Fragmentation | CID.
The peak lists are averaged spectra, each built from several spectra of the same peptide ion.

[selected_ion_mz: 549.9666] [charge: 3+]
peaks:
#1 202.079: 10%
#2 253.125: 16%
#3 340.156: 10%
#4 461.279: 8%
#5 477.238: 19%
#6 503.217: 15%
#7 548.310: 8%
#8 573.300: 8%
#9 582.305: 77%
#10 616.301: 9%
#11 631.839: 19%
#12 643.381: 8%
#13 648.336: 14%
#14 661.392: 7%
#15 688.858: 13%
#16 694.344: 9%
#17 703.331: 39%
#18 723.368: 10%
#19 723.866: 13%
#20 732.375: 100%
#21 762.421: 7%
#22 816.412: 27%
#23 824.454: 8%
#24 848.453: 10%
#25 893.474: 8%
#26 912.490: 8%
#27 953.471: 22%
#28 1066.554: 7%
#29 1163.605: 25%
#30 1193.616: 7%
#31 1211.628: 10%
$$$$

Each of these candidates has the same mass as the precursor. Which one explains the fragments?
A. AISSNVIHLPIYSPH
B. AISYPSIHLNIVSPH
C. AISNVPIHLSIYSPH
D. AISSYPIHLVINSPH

AISNVPIHLSIYSPH, option C.

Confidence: near certain, 99%
Peak labels:
253.125 → y(2)
340.156 → y(3)
503.217 → y(4)
616.301 → y(5)
703.331 → y(6)
816.412 → y(7)
953.471 → y(8)
477.238 → y(8)²⁺
1066.554 → y(9)
1163.605 → y(10)
631.839 → y(11)²⁺
688.858 → y(12)²⁺
732.375 → y(13)²⁺
573.300 → y(10)-H2O²⁺
723.368 → y(13)-H2O²⁺
723.866 → y(13)-NH3²⁺
202.079 → SN internal
461.279 → PIHL internal
548.310 → PIHLS internal
661.392 → PIHLSI internal